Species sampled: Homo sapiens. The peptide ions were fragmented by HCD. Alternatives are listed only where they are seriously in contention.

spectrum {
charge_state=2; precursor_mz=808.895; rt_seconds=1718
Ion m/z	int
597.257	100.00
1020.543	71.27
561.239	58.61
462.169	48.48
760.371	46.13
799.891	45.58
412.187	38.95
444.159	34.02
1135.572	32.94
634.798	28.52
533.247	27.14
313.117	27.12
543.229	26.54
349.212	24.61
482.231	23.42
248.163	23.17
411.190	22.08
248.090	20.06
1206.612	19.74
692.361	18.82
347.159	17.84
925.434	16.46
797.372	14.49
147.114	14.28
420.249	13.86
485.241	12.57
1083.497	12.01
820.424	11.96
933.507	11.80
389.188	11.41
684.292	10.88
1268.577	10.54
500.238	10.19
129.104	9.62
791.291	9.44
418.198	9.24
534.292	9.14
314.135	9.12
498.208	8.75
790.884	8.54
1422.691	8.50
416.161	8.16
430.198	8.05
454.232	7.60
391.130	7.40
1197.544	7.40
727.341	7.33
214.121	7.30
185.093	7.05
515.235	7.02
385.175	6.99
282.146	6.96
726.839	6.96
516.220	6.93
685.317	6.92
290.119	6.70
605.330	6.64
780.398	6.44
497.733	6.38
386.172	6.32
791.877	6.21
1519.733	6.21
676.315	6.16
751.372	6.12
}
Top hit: PPSEAN[Deamidated]SIQSANATTK, very high
Modified residues: deamidation on N6
Molecular formula: C66H109N19O28
Theoretical neutral mass: 1615.7689 Da
Bonds covered: 15 of 15
Observed mass: 1615.775 Da
Annotated peaks: 129.104 y1-H2O | 147.114 y1 | 185.093 int PS | 248.163 y2 | 282.146 b3 | 314.135 int PSE | 349.212 y3 | 385.175 int PSEA | 411.190 b4 | 420.249 y4 | 454.232 a5 | 482.231 b5 | 534.292 y5 | 597.257 b6 | 605.330 y6 | 684.292 b7 | 692.361 y7 | 751.372 y15-H2O++ | 760.371 y15++ | 797.372 b8 | 799.891 prec-H2O++ | 820.424 y8 | 925.434 b9 | 933.507 y9 | 1020.543 y10 | 1083.497 b11 | 1135.572 y11 | 1197.544 b12 | 1206.612 y12 | 1268.577 b13 | 1422.691 y14 | 1519.733 y15